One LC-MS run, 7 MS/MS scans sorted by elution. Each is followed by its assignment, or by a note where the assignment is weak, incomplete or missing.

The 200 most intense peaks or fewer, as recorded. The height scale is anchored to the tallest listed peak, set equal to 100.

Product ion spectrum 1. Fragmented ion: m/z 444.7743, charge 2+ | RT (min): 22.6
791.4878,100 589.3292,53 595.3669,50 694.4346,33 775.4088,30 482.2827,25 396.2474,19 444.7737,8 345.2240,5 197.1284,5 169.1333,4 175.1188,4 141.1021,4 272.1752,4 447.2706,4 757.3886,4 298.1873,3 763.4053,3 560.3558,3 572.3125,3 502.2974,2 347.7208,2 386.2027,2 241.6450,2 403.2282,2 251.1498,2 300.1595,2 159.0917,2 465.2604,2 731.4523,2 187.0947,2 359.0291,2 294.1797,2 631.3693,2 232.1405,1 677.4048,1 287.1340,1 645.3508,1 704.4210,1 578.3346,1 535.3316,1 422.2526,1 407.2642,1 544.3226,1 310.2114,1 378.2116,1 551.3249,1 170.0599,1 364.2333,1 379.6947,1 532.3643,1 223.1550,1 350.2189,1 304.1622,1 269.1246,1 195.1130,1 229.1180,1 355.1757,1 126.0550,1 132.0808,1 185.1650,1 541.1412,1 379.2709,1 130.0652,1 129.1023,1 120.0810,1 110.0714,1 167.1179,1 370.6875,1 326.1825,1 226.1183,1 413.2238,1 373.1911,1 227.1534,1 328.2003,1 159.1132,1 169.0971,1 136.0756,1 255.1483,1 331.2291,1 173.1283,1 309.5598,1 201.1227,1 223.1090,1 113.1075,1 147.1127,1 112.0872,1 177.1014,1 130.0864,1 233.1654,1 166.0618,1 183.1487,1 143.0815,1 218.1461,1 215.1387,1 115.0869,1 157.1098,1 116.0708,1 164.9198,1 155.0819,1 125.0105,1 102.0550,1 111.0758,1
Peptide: PPVIHLGR (0.99)
Matched intensity: 67%
Residues the ladder does not order: none
What each peak is: 110.0714 (Imm-H) | 111.0758 (Imm-H M+1) | 112.0872 (Imm-R-NH3) | 157.1098 (y(1)-H2O) | 167.1179 (a(2)) | 169.1333 (internal PV-CO) | 175.1188 (y(1)) | 177.1014 (b(2)-H2O) | 195.1130 (b(2)) | 197.1284 (internal PV) | 223.1550 (internal IH-CO) | 232.1405 (y(2)) | 241.6450 (y(4)^2+) | 251.1498 (internal IH) | 294.1797 (b(3)) | 298.1873 (y(5)^2+) | 310.2114 (internal PVI) | 328.2003 (y(3)-NH3) | 345.2240 (y(3)) | 347.7208 (y(6)^2+) | 350.2189 (internal VIH) | 364.2333 (internal IHL) | 379.2709 (a(4)) | 396.2474 (y(7)^2+) | 407.2642 (b(4)) | 444.7737 (precursor^2+) | 447.2706 (internal PVIH) | 465.2604 (y(4)-NH3) | 482.2827 (y(4)) | 544.3226 (b(5)) | 560.3558 (internal PVIHL) | 578.3346 (y(5)-NH3) | 595.3669 (y(5)) | 677.4048 (y(6)-NH3) | 694.4346 (y(6)) | 791.4878 (y(7))

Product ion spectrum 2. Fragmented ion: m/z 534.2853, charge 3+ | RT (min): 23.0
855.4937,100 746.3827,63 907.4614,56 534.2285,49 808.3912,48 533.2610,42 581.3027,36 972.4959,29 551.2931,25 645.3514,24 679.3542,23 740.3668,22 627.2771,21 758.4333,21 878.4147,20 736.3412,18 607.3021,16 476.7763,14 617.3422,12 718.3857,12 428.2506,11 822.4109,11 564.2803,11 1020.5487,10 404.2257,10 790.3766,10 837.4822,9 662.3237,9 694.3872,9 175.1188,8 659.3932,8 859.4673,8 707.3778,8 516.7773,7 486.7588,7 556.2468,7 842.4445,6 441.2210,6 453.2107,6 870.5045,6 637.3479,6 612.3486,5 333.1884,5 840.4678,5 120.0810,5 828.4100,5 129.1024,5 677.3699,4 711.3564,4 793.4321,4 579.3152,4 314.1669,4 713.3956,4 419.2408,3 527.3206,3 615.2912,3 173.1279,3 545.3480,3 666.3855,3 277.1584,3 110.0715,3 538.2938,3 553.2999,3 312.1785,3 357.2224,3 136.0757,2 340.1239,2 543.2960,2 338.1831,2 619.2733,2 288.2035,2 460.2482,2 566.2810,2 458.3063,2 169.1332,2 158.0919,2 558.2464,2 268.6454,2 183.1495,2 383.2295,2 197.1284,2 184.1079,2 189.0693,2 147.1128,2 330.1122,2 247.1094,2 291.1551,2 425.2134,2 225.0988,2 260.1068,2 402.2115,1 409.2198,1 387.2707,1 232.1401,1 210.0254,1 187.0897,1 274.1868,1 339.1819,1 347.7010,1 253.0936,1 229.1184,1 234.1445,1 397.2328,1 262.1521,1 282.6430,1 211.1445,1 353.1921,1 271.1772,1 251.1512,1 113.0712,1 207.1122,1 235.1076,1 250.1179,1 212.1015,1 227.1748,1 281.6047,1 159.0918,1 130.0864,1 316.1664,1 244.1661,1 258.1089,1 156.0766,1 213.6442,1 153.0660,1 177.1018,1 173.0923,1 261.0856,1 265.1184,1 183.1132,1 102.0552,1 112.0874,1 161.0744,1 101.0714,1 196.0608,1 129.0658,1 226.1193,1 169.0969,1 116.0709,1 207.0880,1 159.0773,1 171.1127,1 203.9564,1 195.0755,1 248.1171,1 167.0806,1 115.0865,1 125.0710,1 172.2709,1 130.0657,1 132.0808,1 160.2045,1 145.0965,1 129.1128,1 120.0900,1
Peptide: RLSPYEILADEHR with an M+2 precursor (0.99)
Matched intensity: 19%
Residues the ladder does not order: R1-S3, P4-Y5
What each peak is: 102.0552 (Imm-E) | 110.0715 (Imm-H) | 112.0874 (Imm-R-NH3) | 129.1128 (a(1)) | 136.0757 (Imm-Y) | 158.0919 (y(1)-NH3) | 175.1188 (y(1)) | 312.1785 (y(2)) | 357.2224 (b(3)) | 441.2210 (y(3)) | 556.2468 (y(4)) | 564.2803 (y(9)-H2O^2+) | 617.3422 (b(5)) | 627.2771 (y(5)) | 718.3857 (a(6)) | 740.3668 (y(6)) | 746.3827 (b(6)) | 842.4445 (b(7)-NH3) | 859.4673 (b(7))

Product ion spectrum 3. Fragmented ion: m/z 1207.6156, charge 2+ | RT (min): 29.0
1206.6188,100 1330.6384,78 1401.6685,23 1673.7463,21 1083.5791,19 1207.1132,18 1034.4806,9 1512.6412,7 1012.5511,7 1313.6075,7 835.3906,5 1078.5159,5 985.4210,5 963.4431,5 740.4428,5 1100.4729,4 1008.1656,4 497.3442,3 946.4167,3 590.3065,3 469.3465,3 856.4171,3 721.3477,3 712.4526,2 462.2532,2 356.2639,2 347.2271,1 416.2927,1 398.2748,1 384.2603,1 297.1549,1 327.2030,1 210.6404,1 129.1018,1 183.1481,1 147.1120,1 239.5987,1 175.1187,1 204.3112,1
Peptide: KVGVIGWGSQAPAQAQNMQDSLK with an M+1 precursor (0.99)
Matched intensity: 62%
Residues the ladder does not order: K1-V4, G6-W7, G8-Q10, P12-Q14, S21-L22
What each peak is: 129.1018 (y(1)-H2O) | 147.1120 (y(1)) | 297.1549 (internal QAP) | 327.2030 (internal GVIG) | 347.2271 (y(3)) | 356.2639 (a(4)) | 384.2603 (b(4)) | 462.2532 (y(4)) | 469.3465 (a(5)) | 497.3442 (b(5)) | 590.3065 (y(5)) | 721.3477 (y(6)) | 740.4428 (b(7)) | 835.3906 (y(7)) | 946.4167 (y(8)-NH3) | 963.4431 (y(8)) | 1012.5511 (b(10)) | 1034.4806 (y(9)) | 1083.5791 (b(11)) | 1207.1132 (precursor^2+) | 1313.6075 (y(12)-NH3) | 1330.6384 (y(12)) | 1401.6685 (y(13)) | 1673.7463 (y(16))

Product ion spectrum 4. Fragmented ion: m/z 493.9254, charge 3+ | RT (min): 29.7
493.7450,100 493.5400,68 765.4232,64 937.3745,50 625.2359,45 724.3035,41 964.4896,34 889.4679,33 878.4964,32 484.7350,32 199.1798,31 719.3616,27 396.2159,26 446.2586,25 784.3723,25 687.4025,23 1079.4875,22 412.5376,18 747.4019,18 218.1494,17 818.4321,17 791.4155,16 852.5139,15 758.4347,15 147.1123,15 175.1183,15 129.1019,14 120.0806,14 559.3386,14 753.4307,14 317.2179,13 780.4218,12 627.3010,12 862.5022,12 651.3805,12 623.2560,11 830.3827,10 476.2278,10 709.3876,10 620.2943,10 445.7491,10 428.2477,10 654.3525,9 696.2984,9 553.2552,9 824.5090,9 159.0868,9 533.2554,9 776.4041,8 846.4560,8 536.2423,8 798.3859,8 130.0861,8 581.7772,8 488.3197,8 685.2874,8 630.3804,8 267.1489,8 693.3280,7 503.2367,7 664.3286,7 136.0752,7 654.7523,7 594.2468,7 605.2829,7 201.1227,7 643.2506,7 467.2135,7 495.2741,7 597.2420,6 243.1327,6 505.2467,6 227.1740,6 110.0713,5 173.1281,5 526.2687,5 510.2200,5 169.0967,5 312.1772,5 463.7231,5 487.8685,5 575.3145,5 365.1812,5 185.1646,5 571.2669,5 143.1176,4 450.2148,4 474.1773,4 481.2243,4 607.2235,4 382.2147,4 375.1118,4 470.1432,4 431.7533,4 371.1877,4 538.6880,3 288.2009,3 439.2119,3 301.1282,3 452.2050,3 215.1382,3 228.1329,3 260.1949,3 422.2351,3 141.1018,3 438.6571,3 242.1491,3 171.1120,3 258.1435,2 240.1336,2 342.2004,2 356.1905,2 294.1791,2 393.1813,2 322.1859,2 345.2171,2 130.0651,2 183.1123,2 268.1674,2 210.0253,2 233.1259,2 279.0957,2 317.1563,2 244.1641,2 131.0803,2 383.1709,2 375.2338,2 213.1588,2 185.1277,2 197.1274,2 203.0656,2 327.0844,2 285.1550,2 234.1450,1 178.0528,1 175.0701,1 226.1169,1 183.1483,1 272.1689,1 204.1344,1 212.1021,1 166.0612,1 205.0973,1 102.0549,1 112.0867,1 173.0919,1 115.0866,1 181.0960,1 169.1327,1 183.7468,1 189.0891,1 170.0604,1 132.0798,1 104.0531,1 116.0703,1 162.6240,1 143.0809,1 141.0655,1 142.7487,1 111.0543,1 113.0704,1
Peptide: LISDGDVAGAIEVAK with a sodium ion in place of a proton (+21.982 Da) (unlocalised) (0.90)
What each peak is: 102.0549 (Imm-E) | 129.1019 (y(1)-H2O) | 130.0861 (y(1)-NH3) | 147.1123 (y(1)) | 199.1798 (a(2)) | 201.1227 (y(2)-NH3) | 218.1494 (y(2)) | 227.1740 (b(2)) | 317.2179 (y(3)) | 428.2477 (y(4)-H2O) | 446.2586 (y(4)) | 526.2687 (y(11)^2+) | 559.3386 (y(5)) | 623.2560 (b(6)) | 627.3010 (y(13)^2+) | 630.3804 (y(6)) | 687.4025 (y(7)) | 758.4347 (y(8))

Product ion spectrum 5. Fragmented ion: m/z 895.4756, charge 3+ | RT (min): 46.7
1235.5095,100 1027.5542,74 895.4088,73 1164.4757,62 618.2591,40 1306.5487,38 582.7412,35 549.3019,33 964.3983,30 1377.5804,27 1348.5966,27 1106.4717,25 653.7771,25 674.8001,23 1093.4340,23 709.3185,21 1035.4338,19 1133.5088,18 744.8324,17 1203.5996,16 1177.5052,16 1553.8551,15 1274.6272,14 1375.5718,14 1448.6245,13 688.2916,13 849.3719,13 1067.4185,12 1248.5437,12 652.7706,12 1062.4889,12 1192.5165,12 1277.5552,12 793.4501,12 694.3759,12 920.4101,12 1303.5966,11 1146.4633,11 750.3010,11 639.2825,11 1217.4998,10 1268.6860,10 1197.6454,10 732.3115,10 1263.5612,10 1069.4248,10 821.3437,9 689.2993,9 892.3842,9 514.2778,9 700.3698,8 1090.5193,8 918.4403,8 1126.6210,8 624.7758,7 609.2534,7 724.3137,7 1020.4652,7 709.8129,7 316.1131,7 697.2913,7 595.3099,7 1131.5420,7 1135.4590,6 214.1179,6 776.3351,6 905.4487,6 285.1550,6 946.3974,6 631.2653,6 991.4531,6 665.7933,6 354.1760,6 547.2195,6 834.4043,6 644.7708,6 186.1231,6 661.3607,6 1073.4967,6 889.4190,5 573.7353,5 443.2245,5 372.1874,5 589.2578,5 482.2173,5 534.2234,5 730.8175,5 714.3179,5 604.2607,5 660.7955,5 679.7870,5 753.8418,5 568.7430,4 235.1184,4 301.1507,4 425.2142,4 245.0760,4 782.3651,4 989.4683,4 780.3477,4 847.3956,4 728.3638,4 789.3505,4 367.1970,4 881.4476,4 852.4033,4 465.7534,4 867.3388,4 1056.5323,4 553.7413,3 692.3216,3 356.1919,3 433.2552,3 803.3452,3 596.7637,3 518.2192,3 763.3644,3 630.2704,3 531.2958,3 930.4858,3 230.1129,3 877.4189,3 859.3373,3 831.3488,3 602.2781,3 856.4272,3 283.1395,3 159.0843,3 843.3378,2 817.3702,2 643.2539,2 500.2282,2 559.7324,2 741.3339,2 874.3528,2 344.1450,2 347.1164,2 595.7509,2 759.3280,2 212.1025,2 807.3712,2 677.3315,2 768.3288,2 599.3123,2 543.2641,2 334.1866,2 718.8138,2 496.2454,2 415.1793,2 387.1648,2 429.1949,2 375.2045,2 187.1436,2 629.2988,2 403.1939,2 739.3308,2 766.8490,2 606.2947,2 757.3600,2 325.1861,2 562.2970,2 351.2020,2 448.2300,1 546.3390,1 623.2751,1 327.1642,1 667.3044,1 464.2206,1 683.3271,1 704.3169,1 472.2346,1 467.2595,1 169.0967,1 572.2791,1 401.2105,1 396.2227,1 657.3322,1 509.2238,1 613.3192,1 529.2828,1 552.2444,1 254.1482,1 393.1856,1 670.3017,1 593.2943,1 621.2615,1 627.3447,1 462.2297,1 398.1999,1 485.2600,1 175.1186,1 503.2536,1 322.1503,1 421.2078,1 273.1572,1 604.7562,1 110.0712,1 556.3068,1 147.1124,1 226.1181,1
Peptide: NVAAFSLGAHYATLAAVPHVVIN(deam)GYK (0.80)
What each peak is: 110.0712 (Imm-H) | 147.1124 (y(1)) | 186.1231 (a(2)) | 214.1179 (b(2)) | 285.1550 (b(3)) | 356.1919 (b(4)) | 367.1970 (y(3)) | 465.7534 (y(8)^2+) | 482.2173 (y(4)) | 503.2536 (b(5)) | 514.2778 (y(9)^2+) | 572.2791 (b(6)-H2O) | 593.2943 (b(12)-NH3^2+) | 595.3099 (y(5)) | 694.3759 (y(6)) | 793.4501 (y(7)) | 930.4858 (y(8)) | 1027.5542 (y(9)) | 1126.6210 (y(10)) | 1131.5420 (b(11)) | 1197.6454 (y(11)) | 1268.6860 (y(12)) | 1553.8551 (y(15))

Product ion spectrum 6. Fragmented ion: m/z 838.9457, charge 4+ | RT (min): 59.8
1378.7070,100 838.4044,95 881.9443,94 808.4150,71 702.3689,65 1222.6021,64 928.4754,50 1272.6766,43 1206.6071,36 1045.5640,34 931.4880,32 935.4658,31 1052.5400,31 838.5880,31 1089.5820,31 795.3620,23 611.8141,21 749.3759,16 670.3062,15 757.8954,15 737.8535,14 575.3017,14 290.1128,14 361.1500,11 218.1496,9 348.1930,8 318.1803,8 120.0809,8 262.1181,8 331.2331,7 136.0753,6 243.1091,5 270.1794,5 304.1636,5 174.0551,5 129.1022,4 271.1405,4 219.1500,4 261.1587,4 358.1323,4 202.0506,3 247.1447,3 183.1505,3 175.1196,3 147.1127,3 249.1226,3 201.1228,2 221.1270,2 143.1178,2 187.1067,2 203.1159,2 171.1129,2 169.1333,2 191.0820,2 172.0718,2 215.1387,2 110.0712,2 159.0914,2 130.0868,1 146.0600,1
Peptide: W(diox)AALLDHLVGNVGIVFTNQDLNQVKDEIAK (0.40)
What each peak is: 110.0712 (Imm-H) | 120.0809 (Imm-F) | 129.1022 (y(1)-H2O) | 130.0868 (y(1)-NH3) | 143.1178 (internal GI-CO) | 147.1127 (y(1)) | 159.0914 (Imm-W) | 171.1129 (internal GI) | 172.0718 (internal GN) | 191.0820 (a(1)) | 201.1228 (y(2)-NH3) | 218.1496 (y(2)) | 219.1500 (internal VF-CO) | 221.1270 (internal FT-CO) | 243.1091 (internal NQ) | 247.1447 (internal VF) | 249.1226 (internal FT) | 262.1181 (a(2)) | 270.1794 (internal LVG) | 271.1405 (internal VGN) | 290.1128 (b(2)) | 331.2331 (y(3)) | 348.1930 (internal VFT) | 358.1323 (internal NQD) | 361.1500 (b(3)) | 575.3017 (y(5)) | 611.8141 (b(11)^2+) | 749.3759 (y(13)-NH3^2+) | 757.8954 (y(13)^2+) | 808.4150 (y(14)^2+) | 881.9443 (y(15)^2+) | 931.4880 (y(16)^2+) | 1045.5640 (y(29)^3+) | 1272.6766 (y(11)) | 1378.7070 (b(13))

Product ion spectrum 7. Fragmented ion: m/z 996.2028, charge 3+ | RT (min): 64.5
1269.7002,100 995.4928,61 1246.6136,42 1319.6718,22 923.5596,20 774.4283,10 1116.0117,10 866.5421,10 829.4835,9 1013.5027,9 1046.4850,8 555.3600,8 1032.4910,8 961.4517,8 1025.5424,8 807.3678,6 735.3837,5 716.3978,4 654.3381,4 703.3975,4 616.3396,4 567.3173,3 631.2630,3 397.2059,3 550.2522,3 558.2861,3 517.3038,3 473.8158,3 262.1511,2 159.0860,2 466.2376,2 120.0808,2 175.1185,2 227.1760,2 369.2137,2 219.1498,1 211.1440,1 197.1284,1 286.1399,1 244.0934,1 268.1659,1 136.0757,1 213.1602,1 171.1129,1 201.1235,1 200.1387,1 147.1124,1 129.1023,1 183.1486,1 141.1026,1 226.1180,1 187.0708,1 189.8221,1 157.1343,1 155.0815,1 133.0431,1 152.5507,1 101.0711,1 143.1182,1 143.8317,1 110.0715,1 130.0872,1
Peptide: FRELIGLEQC(cam)PVSSVPAEVVASVADALK with an M+2 precursor (0.90)
Matched intensity: 44%
Residues the ladder does not order: F1-G6, E8-C10, P11-V15, P16-V20, S22-V23, A24-L27
What each peak is: 101.0711 (Imm-Q) | 120.0808 (Imm-F) | 129.1023 (y(1)-H2O) | 130.0872 (y(1)-NH3) | 133.0431 (Imm-C(cam)) | 143.1182 (internal IG-CO) | 147.1124 (y(1)) | 171.1129 (internal IG) | 187.0708 (internal AD) | 197.1284 (internal PV) | 397.2059 (internal VPAE) | 517.3038 (y(5)) | 703.3975 (y(7)) | 716.3978 (b(6)) | 774.4283 (y(8)) | 829.4835 (b(7)) | 1246.6136 (b(10)) | 1269.7002 (y(13))

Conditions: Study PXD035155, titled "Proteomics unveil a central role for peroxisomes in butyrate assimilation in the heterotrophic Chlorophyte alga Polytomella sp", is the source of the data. Source species: Polytomella sp. SAG 198.80. The protease used was trypsin. For these measurements the instrument was Q Exactive HF.